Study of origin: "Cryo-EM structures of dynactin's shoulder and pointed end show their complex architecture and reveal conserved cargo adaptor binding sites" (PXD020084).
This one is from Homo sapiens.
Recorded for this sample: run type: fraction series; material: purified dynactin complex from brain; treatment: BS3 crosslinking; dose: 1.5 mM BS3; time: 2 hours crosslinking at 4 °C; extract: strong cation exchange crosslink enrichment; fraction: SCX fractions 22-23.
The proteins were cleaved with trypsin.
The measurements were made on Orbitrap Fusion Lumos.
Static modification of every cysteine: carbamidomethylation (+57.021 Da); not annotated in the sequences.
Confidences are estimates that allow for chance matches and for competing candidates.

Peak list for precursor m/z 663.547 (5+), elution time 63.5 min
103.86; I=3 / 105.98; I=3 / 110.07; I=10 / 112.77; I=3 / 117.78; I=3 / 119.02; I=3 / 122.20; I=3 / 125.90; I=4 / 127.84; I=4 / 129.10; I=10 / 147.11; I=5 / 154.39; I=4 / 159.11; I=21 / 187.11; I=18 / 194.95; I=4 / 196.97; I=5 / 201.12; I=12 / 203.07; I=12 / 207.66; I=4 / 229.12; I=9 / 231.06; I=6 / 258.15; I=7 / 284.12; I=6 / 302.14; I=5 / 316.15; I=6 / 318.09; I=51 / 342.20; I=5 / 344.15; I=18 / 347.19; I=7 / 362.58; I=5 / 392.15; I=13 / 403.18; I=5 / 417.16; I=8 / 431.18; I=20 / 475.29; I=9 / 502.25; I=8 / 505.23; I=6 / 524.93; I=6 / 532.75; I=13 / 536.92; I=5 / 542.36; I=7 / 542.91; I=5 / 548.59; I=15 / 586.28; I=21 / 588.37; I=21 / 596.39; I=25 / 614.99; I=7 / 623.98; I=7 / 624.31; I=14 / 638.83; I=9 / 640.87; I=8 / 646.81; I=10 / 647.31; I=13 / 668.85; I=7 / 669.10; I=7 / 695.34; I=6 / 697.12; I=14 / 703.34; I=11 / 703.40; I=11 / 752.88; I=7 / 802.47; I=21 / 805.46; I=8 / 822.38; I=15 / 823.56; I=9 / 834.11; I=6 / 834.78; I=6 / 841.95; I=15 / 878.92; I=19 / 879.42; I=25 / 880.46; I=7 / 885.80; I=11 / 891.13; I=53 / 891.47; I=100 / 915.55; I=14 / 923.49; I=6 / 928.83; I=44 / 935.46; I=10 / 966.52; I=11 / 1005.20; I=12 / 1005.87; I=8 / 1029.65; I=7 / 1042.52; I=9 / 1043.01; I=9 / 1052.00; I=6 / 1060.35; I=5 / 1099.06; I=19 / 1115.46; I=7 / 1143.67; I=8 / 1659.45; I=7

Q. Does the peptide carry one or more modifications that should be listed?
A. The answer is no.

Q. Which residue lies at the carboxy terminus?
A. K = lysine.

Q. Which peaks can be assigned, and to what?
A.
* 147.11 = y1 +K
* 347.19 = y3 +AE
* 475.29 = y4 +K
* 588.37 = y5 +I
* 703.40 = y6 +D
* 802.47 = y7 +V
* 915.55 = y8 +L
* 1143.67 = y10 +DL
* 640.87 = y11++ +H
* 834.11 = y23+++
* 891.13 = y25+++ +GN
* 928.83 = y26+++ +L
* 966.52 = y27+++ +I
* 187.11 = b2 +VS
* 302.14 = b3 +D
* 417.16 = b4 +D
* 129.10 = y1-H2O
* 258.15 = y2-H2O
* 284.12 = b3-H2O
* 159.11 = a2
* 318.09 = int SDD
* 342.20 = int DIL
* 344.15 = int DDI
* 431.18 = int SDDI
* 110.07 = imm(H)
* 891.47 = y25+++ isotope

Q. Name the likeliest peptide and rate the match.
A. VSDDILGNSDRPGSGVHVEVHDLLVDIKAEK [secure]

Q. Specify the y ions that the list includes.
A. y1, y3, y4, y5, y6, y7, y8, y10, y11, y23, y25, y26 and y27.

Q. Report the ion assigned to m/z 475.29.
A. The peak at m/z 475.29 comes from y4, that is, the last 4 residues (KAEK), charge 1+.

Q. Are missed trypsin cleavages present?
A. 1 skipped, after K28.